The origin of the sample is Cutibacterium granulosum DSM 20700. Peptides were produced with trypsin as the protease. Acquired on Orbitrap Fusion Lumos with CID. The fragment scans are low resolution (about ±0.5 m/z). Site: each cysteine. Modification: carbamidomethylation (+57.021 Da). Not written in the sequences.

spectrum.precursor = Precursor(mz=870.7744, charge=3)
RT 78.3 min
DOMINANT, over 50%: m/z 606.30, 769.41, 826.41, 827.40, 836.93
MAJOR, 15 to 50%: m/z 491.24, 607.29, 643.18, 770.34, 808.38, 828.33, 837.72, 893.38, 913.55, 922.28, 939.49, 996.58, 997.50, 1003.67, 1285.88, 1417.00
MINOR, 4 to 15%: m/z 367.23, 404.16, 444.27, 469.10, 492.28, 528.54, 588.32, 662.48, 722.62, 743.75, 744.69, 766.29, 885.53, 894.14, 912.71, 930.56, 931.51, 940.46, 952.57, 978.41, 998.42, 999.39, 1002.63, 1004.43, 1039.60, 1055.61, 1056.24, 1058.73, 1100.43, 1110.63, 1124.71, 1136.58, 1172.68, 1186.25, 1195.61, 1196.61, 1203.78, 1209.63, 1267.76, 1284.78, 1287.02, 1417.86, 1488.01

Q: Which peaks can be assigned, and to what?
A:
404.16  y4
491.24  y5 +S
606.30  y6 +D
769.41  y7 +Y
826.41  y8 +G
939.49  y9 +L
996.58  y10 +G
1124.71  y11 +Q
1195.61  y12 +A
1100.43  y22 2+
930.56  b9
1058.73  b11 +GA
1284.78  b13 +LL
643.18  b13 2+
836.93  b17 2+
893.38  b18 2+ +L
588.32  y6-H2O
978.41  y10-H2O
913.55  b9-NH3
1267.76  b13-NH3
912.71  b19-H2O 2+
1209.63  b25-H2O 2+
808.38  y8-H2O or b16 2+
492.28  y5 iso1
607.29  y6 iso1
827.40  y8 iso1
940.46  y9 iso1
997.50  y10 iso1

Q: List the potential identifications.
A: QLGIGYANLGALLMAQGLGYDSDGGR, probability 99%

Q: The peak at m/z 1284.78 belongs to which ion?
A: For m/z 1284.78, the assignment is b13: the first 13 residues (QLGIGYANLGALL), charge 1+.